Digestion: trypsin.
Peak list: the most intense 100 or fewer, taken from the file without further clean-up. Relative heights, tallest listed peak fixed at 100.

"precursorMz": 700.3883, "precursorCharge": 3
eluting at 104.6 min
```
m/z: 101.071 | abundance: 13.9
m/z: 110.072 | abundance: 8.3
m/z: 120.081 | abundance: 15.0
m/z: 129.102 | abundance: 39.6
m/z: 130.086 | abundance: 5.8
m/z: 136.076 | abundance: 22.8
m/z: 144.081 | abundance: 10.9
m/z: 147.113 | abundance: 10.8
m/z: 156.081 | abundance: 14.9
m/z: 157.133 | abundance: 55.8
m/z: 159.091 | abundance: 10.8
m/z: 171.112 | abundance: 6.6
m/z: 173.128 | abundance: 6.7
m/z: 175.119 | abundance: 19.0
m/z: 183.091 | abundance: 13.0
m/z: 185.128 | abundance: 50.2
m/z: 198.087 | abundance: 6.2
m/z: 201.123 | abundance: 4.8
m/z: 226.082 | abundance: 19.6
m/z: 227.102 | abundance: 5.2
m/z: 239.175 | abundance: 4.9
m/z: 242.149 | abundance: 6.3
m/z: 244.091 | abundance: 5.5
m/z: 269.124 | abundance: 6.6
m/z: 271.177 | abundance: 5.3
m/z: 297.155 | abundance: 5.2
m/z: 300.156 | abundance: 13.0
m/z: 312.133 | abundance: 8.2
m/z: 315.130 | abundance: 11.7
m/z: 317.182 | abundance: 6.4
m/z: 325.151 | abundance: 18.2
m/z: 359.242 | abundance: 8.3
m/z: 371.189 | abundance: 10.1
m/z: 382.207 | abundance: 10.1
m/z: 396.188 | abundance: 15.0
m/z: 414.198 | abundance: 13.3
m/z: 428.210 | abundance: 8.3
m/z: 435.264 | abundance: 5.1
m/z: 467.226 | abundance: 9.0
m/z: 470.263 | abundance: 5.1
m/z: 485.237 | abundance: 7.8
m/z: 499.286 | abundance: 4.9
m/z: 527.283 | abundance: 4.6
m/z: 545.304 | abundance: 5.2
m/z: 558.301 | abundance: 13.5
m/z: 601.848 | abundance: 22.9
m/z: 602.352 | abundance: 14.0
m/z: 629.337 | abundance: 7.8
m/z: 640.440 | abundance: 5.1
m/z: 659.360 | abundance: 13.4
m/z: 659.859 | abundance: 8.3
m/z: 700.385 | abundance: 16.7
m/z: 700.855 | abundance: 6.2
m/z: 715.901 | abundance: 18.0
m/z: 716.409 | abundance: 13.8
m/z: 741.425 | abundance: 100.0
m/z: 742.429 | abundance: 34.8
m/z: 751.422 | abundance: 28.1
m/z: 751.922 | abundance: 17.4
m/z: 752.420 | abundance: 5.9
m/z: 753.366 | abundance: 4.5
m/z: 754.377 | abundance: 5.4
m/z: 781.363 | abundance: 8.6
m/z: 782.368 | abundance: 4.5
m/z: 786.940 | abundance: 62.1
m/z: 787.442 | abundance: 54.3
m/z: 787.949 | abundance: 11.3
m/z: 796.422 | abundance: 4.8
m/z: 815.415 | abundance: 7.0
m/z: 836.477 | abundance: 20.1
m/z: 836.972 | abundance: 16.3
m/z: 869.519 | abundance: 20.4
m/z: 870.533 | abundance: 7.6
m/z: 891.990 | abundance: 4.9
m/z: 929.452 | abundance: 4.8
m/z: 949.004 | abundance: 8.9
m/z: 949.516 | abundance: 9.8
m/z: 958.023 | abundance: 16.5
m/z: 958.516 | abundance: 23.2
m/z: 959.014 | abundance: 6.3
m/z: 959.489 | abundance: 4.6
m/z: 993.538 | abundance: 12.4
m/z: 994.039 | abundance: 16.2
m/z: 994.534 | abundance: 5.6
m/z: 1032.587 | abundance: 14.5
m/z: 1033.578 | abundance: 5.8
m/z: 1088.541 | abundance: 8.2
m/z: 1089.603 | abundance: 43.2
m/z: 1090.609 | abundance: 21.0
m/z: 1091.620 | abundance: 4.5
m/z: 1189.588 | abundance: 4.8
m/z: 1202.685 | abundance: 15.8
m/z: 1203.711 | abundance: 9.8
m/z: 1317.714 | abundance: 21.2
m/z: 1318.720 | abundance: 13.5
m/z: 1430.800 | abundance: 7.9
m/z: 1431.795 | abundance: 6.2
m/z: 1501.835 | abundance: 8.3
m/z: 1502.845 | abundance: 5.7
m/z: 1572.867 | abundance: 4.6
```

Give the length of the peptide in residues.
The peptide has 20 residues.

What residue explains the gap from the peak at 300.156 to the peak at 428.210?
They sit 128.054 apart, and that matches glutamine (Q) (residue mass 128.059).

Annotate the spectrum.
175.119 y1; 359.242 y3; 741.425 y7; 869.519 y8; 435.264 y8++; 1032.587 y9; 1089.603 y10; 545.304 y10++; 1202.685 y11; 601.848 y11++; 1317.714 y12; 659.360 y12++; 1430.800 y13; 715.901 y13++; 1501.835 y14; 751.422 y14++; 1572.867 y15; 786.940 y15++; 836.477 y16++; 958.023 y18++; 993.538 y19++; 185.128 b2; 300.156 b3; 428.210 b4; 527.283 b5; 271.177 y2-NH3; 891.990 y17-NH3++; 949.004 y18-H2O++; 157.133 a2; 499.286 a5; 700.385 precursor+++; 171.112 int. VA; 226.082 int. S[+27.9949]Q-H2O; 242.149 int. VAA; 244.091 int. S[+27.9949]Q; 315.130 int. AS[+27.9949]Q; 371.189 int. AALD; 414.198 int. AS[+27.9949]QV; 101.071 immonium Q; 136.076 immonium Y; 602.352 y11++ M+1; 659.859 y12++ M+1; 716.409 y13++ M+1; 742.429 y7 M+1; 751.922 y14++ M+1; 752.420 y14++ M+2; 787.442 y15++ M+1; 787.949 y15++ M+2; 836.972 y16++ M+1; 958.516 y18++ M+1; 959.014 y18++ M+2; 994.039 y19++ M+1; 994.534 y19++ M+2; 1090.609 y10 M+1; 1091.620 y10 M+2; 1318.720 y12 M+1; 1431.795 y13 M+1; 1502.845 y14 M+1

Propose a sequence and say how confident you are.
#1 IAS[+27.9949]QVAALDLGYKPGVEAIR, 0.90

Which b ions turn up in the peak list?
b2, b3, b4 and b5.